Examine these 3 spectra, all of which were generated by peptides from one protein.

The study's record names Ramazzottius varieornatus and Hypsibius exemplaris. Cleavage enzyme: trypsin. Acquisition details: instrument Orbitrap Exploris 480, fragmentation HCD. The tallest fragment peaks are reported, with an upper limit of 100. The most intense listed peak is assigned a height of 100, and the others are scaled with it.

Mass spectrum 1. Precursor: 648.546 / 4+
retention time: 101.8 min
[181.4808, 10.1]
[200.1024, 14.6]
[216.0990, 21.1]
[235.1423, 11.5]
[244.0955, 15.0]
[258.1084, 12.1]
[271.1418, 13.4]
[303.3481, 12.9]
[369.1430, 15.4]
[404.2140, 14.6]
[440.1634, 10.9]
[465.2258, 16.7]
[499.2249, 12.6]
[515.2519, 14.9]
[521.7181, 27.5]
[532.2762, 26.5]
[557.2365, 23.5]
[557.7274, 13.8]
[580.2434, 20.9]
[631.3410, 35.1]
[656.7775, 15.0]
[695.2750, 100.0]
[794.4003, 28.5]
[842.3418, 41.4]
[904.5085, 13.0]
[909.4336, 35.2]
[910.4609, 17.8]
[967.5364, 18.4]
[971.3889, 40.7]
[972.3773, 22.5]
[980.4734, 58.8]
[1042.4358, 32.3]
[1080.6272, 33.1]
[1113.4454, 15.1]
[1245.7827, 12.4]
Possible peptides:
#1 HGAAGADDFEAAQADAIADYVQDAAK, 99%
Fragment annotation: y4 (404.2140); y5 (532.2762); y6 (631.3410); y7 (794.4003); y8 (909.4336); y9 (980.4734); b6 (465.2258); b7 (580.2434); b8 (695.2750); b9 (842.3418); b10 (971.3889); b11 (1042.4358); b11^2+ (521.7181); b12 (1113.4454); b12^2+ (557.2365); b14^2+ (656.7775); y5-NH3 (515.2519); int(AQ) (200.1024); int(QD-CO) (216.0990); int(QD) (244.0955); int(ADA) (258.1084); int(AAQ) (271.1418)

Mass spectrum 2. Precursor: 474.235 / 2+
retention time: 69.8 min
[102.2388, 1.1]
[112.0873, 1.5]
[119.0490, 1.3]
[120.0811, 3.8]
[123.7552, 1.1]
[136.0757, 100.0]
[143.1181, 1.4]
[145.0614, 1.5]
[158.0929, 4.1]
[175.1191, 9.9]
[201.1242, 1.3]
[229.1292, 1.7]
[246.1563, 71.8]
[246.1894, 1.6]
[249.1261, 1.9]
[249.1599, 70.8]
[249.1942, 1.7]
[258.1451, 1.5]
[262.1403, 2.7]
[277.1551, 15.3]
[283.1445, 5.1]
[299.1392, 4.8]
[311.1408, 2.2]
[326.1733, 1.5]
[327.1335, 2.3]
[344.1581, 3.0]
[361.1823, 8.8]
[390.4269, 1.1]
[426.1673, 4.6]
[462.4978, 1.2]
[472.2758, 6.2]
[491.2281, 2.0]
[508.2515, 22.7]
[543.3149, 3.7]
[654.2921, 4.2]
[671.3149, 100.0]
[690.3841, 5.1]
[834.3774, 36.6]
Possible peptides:
#1 LYYFDAR, 99%
Fragment annotation: y1 (175.1191); y2 (246.1563); y3 (361.1823); y4 (508.2515); y5 (671.3149); y6 (834.3774); b2 (277.1551); y1-NH3 (158.0929); y2-NH3 (229.1292); y3-NH3 (344.1581); y4-NH3 (491.2281); y5-NH3 (654.2921); a2 (249.1599); int(YF-CO) (283.1445); int(YY-CO) (299.1392); int(YF) (311.1408); int(YY) (327.1335); int(YFD) (426.1673); imm R-NH3 (112.0873); imm F (120.0811); imm Y (136.0757)

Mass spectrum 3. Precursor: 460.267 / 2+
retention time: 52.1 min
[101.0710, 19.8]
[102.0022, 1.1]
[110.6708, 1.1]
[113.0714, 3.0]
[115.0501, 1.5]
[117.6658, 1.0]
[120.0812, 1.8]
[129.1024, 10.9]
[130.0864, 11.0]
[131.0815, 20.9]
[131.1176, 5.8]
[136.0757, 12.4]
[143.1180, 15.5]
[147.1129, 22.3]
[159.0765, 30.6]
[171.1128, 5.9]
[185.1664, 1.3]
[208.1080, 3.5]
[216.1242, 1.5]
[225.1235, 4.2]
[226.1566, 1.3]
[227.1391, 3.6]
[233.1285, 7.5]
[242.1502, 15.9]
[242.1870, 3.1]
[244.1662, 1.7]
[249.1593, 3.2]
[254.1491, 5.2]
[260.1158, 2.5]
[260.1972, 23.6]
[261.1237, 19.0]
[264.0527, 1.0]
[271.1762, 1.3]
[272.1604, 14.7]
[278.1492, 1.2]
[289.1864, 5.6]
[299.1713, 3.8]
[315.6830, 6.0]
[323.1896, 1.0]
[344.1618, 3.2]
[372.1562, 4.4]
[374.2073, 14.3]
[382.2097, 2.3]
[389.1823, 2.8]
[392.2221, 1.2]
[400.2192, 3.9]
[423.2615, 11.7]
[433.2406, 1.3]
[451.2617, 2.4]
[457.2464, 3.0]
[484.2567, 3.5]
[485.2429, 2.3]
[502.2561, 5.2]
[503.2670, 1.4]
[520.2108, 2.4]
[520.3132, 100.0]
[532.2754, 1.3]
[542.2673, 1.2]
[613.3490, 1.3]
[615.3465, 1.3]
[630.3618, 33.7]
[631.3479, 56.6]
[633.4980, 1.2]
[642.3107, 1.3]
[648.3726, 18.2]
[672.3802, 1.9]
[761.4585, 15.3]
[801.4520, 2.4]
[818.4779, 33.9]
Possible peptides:
#1 TGIQPYLK, 99%
Fragment annotation: y1 (147.1129); y2 (260.1972); y3 (423.2615); y4 (520.3132); y5 (648.3726); y6 (761.4585); y7 (818.4779); b2 (159.0765); b3 (272.1604); b4 (400.2192); y1-H2O (129.1024); y1-NH3 (130.0864); y2-H2O (242.1870); y5-NH3 (631.3479); y7-NH3 (801.4520); b3-H2O (254.1491); b4-H2O (382.2097); a2 (131.0815); a3 (244.1662); prec-H2O^2+ (451.2617); int(GI-CO) (143.1180); int(GI) (171.1128); int(PY-CO) (233.1285); int(IQ) (242.1502); int(PY) (261.1237); int(GIQ) (299.1713); int(PYL) (374.2073); int(QPY) (389.1823); imm Q (101.0710); imm Y (136.0757)

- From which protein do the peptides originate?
  glutathione transferase (RvY_10056-1, A0A1D1VJA0, Ramazzottius varieornatus).

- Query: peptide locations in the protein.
  LYYFDAR (20-26), HGAAGADDFEAAQADAIADYVQDAAK (89-114), TGIQPYLK (138-145).

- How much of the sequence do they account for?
  The covered part amounts to 41 of 219 residues (19%).